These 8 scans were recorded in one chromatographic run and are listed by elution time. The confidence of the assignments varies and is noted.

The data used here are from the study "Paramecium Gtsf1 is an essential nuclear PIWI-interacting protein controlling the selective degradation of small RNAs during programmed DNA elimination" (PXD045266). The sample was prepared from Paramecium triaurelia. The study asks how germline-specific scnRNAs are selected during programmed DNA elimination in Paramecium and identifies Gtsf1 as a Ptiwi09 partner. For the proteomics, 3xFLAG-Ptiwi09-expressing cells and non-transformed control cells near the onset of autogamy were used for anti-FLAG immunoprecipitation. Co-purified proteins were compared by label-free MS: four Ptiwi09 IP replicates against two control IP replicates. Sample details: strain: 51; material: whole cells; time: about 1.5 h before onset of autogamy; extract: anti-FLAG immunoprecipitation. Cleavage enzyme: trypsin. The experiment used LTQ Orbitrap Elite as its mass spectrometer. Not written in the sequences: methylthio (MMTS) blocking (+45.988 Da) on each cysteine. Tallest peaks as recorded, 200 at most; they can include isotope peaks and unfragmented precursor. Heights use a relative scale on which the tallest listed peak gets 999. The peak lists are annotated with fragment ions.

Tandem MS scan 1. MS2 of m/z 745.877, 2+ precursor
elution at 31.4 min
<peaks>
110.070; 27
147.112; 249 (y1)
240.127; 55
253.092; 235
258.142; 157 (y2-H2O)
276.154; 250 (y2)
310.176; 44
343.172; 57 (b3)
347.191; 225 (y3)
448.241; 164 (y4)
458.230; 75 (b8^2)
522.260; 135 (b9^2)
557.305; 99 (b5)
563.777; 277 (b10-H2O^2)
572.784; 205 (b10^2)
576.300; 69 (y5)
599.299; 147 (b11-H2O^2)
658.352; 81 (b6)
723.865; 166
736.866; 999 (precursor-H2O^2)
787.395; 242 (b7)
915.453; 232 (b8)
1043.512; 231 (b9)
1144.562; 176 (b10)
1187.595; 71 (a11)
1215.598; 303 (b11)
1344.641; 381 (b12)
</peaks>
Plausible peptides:
1. RGELTTEQQTAEK 0.75
Neutral mass: 1489.739 Da

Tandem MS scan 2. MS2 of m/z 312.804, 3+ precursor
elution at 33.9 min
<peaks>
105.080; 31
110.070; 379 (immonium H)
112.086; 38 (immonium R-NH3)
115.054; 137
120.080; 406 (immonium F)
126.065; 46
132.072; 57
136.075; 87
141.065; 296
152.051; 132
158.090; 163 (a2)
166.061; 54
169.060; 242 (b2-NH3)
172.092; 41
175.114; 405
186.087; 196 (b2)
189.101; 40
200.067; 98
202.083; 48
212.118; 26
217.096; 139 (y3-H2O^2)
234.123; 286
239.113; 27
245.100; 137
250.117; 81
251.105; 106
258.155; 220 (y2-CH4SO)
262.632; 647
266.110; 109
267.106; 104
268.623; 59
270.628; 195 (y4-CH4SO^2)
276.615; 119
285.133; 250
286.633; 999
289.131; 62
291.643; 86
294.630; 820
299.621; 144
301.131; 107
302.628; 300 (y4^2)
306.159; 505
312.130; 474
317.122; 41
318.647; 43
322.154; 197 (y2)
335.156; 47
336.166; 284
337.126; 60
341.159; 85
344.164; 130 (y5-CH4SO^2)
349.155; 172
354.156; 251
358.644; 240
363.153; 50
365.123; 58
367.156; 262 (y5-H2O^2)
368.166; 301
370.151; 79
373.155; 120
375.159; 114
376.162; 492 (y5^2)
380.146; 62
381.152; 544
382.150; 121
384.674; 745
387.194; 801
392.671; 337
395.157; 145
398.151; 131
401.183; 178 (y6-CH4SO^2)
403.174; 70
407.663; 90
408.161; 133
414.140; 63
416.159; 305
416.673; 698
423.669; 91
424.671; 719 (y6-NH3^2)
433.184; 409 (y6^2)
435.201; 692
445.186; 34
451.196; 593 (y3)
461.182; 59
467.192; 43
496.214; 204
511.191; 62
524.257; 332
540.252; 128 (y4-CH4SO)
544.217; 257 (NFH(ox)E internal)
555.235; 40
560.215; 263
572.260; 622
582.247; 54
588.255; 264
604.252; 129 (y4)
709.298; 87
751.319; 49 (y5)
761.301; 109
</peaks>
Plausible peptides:
1. ANFH(ox)EM(ox)R 0.70
Neutral mass: 935.390 Da

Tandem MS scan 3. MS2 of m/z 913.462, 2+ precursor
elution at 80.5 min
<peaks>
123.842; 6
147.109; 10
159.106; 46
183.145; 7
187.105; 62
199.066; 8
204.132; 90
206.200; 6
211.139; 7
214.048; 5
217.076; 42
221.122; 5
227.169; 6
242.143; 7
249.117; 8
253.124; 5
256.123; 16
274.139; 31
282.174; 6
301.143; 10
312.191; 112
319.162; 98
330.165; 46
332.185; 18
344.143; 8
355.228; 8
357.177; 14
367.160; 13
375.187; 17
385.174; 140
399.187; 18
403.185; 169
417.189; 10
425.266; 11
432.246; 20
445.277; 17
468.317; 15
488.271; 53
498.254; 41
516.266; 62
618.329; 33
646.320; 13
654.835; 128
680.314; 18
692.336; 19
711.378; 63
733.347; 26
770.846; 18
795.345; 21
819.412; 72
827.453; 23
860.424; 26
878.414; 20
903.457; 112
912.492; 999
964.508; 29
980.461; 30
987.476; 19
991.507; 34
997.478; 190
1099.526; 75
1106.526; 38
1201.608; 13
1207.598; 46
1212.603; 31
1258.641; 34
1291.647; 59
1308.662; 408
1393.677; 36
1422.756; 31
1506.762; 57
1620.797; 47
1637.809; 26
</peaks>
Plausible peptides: unidentified
Neutral mass: 1824.909 Da

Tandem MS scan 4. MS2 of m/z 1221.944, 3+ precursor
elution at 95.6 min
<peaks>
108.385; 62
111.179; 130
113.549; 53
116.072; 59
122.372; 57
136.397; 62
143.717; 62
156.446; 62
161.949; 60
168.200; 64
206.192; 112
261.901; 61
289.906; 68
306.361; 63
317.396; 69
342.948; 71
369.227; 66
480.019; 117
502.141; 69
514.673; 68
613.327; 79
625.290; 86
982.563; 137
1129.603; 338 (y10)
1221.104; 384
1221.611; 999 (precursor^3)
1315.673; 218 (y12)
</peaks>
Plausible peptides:
1. DIDKFSMLVYHEELGSIIQQ(deam)VSPPPTLGQYEK as its M+1 isotope 0.20
2. DIDKFSMLVYHEELGSIIQ(deam)QVSPPPTLGQYEK as its M+1 isotope 0.15
3. DIDKFSMLVYHEELGSIIQQVSPPPTLGQYEK as its M+2 isotope 0.15
Neutral mass: 3662.810 Da (M+1 peak)

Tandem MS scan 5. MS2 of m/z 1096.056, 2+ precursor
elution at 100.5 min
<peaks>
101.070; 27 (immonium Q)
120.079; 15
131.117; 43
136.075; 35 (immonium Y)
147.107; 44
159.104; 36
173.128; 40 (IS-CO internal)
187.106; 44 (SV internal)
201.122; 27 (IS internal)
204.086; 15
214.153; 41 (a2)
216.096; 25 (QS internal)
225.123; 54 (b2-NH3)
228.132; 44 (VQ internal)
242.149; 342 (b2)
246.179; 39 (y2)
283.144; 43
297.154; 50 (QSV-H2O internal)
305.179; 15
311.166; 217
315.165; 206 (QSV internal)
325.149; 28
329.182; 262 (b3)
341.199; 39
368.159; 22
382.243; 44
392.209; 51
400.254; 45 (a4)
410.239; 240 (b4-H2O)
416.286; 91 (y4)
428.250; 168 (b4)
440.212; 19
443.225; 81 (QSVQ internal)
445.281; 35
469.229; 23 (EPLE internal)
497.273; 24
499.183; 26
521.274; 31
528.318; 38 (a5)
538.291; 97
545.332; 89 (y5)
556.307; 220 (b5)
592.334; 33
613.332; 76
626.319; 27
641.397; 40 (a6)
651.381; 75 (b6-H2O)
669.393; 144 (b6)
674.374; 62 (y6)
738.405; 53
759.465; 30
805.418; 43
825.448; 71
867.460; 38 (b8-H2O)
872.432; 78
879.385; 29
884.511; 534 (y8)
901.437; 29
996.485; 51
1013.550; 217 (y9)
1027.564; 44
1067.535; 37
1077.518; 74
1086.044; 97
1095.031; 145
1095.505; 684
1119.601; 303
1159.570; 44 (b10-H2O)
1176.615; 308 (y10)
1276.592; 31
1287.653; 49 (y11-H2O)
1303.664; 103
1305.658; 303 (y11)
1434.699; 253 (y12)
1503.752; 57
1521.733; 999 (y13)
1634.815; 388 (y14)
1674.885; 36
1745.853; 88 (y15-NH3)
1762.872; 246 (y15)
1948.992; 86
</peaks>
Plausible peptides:
1. IQSVQISEEYEPLEEGLVK as its M+1 isotope 0.90
Matched intensity: 66% | Protein: DNA/RNA-binding protein Alba-like domain-containing protein (POCTA_138.1.T1030119, A0A8S1WVQ7) | Protein positions: 88-106 | Neutral mass: 2190.097 Da (M+1 peak) | Order taken from the database: I1-Q2, P12-L13, G16-L17, V18-K19

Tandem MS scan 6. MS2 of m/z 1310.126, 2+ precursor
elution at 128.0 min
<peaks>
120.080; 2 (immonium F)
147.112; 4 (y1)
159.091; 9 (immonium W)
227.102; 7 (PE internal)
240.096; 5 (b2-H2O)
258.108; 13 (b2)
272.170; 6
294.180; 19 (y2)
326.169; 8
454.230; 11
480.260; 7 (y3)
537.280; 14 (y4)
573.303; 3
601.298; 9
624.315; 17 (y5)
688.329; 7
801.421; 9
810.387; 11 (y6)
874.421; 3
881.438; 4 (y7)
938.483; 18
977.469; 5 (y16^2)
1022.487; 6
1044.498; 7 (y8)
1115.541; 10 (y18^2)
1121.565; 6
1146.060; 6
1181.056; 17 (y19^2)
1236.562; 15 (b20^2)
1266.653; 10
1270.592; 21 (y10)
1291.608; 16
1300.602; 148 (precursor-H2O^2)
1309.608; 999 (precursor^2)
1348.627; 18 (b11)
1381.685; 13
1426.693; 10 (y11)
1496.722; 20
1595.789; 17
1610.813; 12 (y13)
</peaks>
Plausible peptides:
1. EQMFQ(deam)EDVALRPEYAWSGWFK as its M+1 isotope 0.80
2. EQMFQEDVALRPEYAWSGWFK as its M+2 isotope 0.10
Protein: Uncharacterized protein (PSON_ATCC_30995.1.T0110474, A0A8S1KU80) | Protein positions: 4840-4860 | Neutral mass: 2618.237 Da (M+1 peak)

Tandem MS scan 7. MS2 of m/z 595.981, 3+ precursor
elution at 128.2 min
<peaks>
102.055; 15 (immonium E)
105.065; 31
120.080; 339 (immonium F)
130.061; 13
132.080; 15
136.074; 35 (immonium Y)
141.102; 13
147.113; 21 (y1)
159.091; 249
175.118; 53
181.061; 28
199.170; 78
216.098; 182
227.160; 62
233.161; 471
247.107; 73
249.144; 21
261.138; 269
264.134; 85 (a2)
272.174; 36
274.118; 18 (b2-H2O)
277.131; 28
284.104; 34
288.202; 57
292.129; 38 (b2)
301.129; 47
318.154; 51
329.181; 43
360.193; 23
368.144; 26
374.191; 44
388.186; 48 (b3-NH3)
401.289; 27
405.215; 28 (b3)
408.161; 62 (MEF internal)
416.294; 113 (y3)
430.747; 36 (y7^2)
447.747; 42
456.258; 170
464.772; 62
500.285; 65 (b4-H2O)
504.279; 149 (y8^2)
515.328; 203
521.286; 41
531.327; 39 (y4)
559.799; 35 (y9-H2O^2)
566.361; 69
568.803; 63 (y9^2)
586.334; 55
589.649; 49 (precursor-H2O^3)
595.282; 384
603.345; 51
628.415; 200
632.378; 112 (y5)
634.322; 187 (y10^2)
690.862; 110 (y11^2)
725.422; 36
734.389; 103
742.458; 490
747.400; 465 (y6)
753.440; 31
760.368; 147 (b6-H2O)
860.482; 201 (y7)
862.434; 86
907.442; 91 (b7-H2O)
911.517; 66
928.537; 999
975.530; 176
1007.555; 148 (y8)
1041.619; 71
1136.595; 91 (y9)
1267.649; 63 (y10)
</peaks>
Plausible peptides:
1. QYLIMEFIDTDLRK as its M+1 isotope 0.99
Matched intensity: 35% | Protein: Cyclin-dependent kinase 2 homolog (POCTA_138.1.T1440158, A0A8S1Y5R4) | Protein positions: 84-97 | Neutral mass: 1784.921 Da (M+1 peak) | Order taken from the database: Q1-Y2, L12-R13

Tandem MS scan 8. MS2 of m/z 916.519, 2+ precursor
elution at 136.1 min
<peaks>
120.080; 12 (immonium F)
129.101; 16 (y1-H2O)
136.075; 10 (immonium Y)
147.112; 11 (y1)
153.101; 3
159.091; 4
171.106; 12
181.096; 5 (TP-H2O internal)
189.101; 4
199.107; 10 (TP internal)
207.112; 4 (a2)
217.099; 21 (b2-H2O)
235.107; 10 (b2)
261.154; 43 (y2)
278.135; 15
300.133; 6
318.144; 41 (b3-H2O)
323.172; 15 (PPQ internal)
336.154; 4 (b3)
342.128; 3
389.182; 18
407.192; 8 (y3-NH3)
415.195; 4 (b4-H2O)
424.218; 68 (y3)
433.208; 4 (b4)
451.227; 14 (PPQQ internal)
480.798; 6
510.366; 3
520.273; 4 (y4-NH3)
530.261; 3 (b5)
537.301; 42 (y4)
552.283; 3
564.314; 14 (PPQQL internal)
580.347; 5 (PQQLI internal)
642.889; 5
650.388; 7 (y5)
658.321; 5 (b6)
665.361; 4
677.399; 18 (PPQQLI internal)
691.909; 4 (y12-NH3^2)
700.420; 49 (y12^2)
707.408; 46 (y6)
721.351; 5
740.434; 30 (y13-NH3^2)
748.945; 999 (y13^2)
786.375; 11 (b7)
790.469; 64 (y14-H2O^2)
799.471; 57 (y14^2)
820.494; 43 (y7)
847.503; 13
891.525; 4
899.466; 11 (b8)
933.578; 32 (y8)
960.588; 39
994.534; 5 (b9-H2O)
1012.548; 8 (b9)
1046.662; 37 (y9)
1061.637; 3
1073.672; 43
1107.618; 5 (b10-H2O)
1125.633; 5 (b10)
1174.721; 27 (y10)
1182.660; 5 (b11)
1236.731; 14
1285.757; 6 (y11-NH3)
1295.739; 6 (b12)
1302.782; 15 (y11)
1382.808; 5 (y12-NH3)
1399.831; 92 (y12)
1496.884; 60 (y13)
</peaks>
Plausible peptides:
1. FSTPPQQLILGIIYNK 0.99
Matched intensity: 91% | Neutral mass: 1831.023 Da | Order taken from the database: F1-S2